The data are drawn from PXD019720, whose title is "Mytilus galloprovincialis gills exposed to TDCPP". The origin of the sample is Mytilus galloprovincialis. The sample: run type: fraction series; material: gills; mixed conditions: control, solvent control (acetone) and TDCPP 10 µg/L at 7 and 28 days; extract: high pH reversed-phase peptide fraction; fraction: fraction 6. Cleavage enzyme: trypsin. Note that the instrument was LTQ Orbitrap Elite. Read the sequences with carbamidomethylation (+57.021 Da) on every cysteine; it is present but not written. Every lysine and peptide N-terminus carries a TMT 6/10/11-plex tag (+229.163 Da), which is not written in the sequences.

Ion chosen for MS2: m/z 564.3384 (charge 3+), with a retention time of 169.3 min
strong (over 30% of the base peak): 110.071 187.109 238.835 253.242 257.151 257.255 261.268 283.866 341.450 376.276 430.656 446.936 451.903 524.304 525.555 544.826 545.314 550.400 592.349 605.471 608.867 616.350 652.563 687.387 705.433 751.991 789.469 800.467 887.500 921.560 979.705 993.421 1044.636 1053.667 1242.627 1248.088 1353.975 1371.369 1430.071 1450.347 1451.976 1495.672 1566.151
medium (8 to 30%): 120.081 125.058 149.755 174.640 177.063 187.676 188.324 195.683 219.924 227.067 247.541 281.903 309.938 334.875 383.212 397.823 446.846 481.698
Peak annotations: 376.276 (y1), 592.349 (y3), 705.433 (y4), 545.314 (b3), 616.350 (b4), 687.387 (b5), 800.467 (b6), 887.500 (b7)
First choice: SVEAALSVLSEK
Probability: 0.99
PTMs: only the fixed ones; Chemical formula: C69[13C]8H133N15[15N]2O24; Precursor mass error: +0.9 ppm; Intensity explained: 19%; Cleavages seen: 8 of 11; Taxon: Mytilus galloprovincialis